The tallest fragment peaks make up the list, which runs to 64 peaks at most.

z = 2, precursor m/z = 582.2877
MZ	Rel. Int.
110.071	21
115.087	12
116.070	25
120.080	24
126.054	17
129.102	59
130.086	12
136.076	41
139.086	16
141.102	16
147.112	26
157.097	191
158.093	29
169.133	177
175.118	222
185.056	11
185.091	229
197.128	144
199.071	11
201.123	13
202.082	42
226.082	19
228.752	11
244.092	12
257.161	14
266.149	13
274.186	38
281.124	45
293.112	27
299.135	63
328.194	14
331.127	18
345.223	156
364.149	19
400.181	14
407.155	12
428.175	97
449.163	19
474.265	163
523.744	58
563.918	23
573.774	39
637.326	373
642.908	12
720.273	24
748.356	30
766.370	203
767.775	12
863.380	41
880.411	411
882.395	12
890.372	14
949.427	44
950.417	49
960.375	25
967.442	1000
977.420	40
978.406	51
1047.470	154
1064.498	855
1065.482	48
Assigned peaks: y1 = 175.118, y2 = 274.186, y3 = 345.223, y4 = 474.265, y5 = 637.326, y6 = 766.370, y7 = 880.411, y8 = 967.442, y9 = 1064.498, b2 = 197.128, y1-NH3 = 158.093, y2-NH3 = 257.161, y3-NH3 = 328.194, y6-H2O = 748.356, y7-NH3 = 863.380, y8-H2O = 949.427, y8-NH3 = 950.417, y9-NH3 = 1047.470, y9-H2O++ = 523.744, b3-H2O = 266.149, a2 = 169.133, parent-NH3++ = 573.774, internal-PS-CO = 157.097, internal-PS = 185.091, internal-SN = 202.082, internal-NE-H2O = 226.082, internal-NE = 244.092, internal-PSN-H2O = 281.124, internal-EY = 293.112, internal-PSN = 299.135, internal-YEA = 364.149, internal-NEY = 407.155, internal-PSNE = 428.175, immonium Y = 136.076
Peptide matches: {"VPSNEYEAVR": 0.99}
PTMs: none; Formula: C50H78N14O18; Calculated mass: 1162.5619 Da; Error: -0.9 ppm; Explained intensity: 90%; Cleavages seen: 9 of 9

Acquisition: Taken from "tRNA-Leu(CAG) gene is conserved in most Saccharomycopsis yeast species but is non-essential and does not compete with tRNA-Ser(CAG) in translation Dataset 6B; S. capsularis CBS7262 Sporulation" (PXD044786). Taxon: Saccharomycopsis capsularis. Conditions of this sample: strain: CBS7262; material: cells; treatment: sporulation conditions; medium: YM agar; time: 24 days at 25°C. The sample was digested using trypsin. The instrument used was Q Exactive. These are deconvoluted peaks, so an ion of higher charge, the precursor included, can appear at its 1+ m/z.